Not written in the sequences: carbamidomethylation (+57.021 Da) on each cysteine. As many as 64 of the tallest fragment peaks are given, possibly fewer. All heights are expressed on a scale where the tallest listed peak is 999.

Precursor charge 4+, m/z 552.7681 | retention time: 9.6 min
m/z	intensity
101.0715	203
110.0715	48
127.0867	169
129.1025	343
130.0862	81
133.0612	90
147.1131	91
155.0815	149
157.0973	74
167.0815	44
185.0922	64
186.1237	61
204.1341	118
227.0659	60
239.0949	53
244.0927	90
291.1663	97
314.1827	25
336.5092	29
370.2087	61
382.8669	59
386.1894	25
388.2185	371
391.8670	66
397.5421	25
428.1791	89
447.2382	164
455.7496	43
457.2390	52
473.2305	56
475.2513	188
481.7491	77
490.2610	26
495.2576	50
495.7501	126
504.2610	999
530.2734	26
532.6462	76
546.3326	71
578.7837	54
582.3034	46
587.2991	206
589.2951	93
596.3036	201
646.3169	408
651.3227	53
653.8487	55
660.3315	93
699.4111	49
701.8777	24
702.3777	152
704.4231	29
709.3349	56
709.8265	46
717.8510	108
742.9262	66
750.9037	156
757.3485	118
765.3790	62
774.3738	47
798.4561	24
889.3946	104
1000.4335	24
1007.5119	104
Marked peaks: {"147.1131": "y1 +K", "204.1341": "y2 +G", "291.1663": "y3 +S", "388.2185": "y4 +P", "475.2513": "y5 +S", "589.2951": "y6 +N", "646.3169": "y7 +G", "774.3738": "y8 +Q", "889.3946": "y9 +D", "314.1827": "b4", "447.2382": "b9^2+", "1007.5119": "b10 +N", "504.2610": "b10^2+", "336.5092": "b10^3+", "596.3036": "b12^2+ +PS", "660.3315": "b13^2+ +Q", "717.8510": "b14^2+ +D", "129.1025": "y1-18", "130.0862": "y1-17", "186.1237": "y2-18", "370.2087": "y4-18", "457.2390": "y5-18", "757.3485": "y8-17", "1000.4335": "y10-17", "495.2576": "b10-18^2+", "495.7501": "b10-17^2+", "587.2991": "b12-18^2+", "651.3227": "b13-18^2+", "709.3349": "b14-17^2+", "157.0973": "int. PS-28", "167.0815": "int. PS-18", "185.0922": "int. PS", "244.0927": "int. QD", "428.1791": "int. PSQD", "101.0715": "immonium Q", "110.0715": "immonium H"}
Interpretation: GGKAHRGTQNPSQDQGNSPSGK
Probability: 99%
Modifications: none | Elemental formula: C87H142N34O34 | Error: +0.2 ppm | Backbone bonds with an ion: 13 of 21 | Source protein: Semenogelin-1 (SEMG1, P04279) | Location: 132-153 | Species: Homo sapiens | Precursor neutral mass: 2207.043 Da

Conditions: The sample was obtained from Homo sapiens. Sample details: material: ejaculated spermatozoa. The proteins were cleaved with trypsin. Note that fragmentation was by HCD.